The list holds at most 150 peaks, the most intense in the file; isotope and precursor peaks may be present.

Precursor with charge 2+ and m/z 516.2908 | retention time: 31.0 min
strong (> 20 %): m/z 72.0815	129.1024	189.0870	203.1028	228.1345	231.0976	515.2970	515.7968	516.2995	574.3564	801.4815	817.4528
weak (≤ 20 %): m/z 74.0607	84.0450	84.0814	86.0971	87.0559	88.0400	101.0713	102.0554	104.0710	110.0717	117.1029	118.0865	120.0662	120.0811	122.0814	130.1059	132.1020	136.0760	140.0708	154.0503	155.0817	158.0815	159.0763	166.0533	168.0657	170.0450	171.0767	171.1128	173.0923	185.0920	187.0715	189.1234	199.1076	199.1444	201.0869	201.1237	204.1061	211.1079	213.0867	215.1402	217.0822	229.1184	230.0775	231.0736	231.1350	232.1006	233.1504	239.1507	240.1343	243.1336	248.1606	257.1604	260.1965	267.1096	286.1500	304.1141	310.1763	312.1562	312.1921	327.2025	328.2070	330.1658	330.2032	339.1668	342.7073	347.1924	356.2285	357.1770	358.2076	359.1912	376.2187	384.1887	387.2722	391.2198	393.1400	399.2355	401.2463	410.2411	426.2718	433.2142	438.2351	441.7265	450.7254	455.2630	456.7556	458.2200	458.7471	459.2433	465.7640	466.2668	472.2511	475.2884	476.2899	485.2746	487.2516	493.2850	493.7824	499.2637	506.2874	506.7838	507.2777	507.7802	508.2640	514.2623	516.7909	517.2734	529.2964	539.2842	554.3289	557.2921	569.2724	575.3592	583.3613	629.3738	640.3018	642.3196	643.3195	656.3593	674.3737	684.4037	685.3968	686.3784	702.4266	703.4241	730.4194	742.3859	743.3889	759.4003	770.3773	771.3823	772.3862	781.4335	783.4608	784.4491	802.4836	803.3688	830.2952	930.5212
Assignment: TEVQVVQKT (very high)
Elemental formula: C44H78N12O16 | Monoisotopic mass: 1030.5659 Da | Mass error: +1.1 ppm | Matched intensity: 45% | Backbone bonds with an ion: 8 of 8 | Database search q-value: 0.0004 | Species: Homo sapiens | Observed mass: 1030.567 Da
Matched peaks: 120.0662 = y1 | 248.1606 = y2 | 376.2187 = y3 | 475.2884 = y4 | 574.3564 = y5 | 801.4815 = y7 | 401.2463 = y7²⁺ | 930.5212 = y8 | 465.7640 = y8²⁺ | 231.0976 = b2 | 330.1658 = b3 | 458.2200 = b4 | 557.2921 = b5 | 656.3593 = b6 | 456.7556 = b8²⁺ | 102.0554 = y1-H2O | 231.1350 = y2-NH3 | 358.2076 = y3-H2O | 359.1912 = y3-NH3 | 684.4037 = y6-H2O | 685.3968 = y6-NH3 | 342.7073 = y6-H2O²⁺ | 783.4608 = y7-H2O | 784.4491 = y7-NH3 | 213.0867 = b2-H2O | 312.1562 = b3-H2O | 539.2842 = b5-H2O | 74.0607 = a1 | 203.1028 = a2 | 529.2964 = a5 | 507.2777 = prec-H2O²⁺ | 199.1444 = int VV | 201.1237 = int EV-CO | 211.1079 = int EV-H2O | 228.1345 = int VQ | 229.1184 = int EV | 257.1604 = int QK | 327.2025 = int VQV | 339.1668 = int EVQ-H2O | 356.2285 = int VQK | 357.1770 = int EVQ | 426.2718 = int VQVV | 455.2630 = int QVVQ | 72.0815 = imm. V | 84.0450 = imm. E-H2O | 84.0814 = imm. K-NH3 | 101.0713 = imm. Q | 204.1061 = a2 iso1 | 232.1006 = b2 iso1 | 328.2070 = int VQV iso1 | 466.2668 = y8²⁺ iso1 | 476.2899 = y4 iso1 | 507.7802 = prec-H2O²⁺ iso1 | 575.3592 = y5 iso1 | 802.4836 = y7 iso1
Probably mixed in: SESTNQRVL (2+), giving 132.1020 = y1 | 217.0822 = b2 | 304.1141 = b3 | 387.2722 = y3 | 629.3738 = y5 | 730.4194 = y6 | 803.3688 = b7 | 817.4528 = y7

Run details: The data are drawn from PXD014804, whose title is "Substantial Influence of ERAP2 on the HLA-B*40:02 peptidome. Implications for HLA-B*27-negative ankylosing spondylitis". Biological source: Homo sapiens. Sample conditions: strain: HMy2.C1R transfected with HLA-B*40:02; material: B lymphoblastoid cells; extract: HLA class I-bound peptides (W6/32 immunoaffinity, acid elution). The experiment did not involve protease digestion of the sample. Peptides were fragmented with HCD and the spectra were recorded on Q Exactive.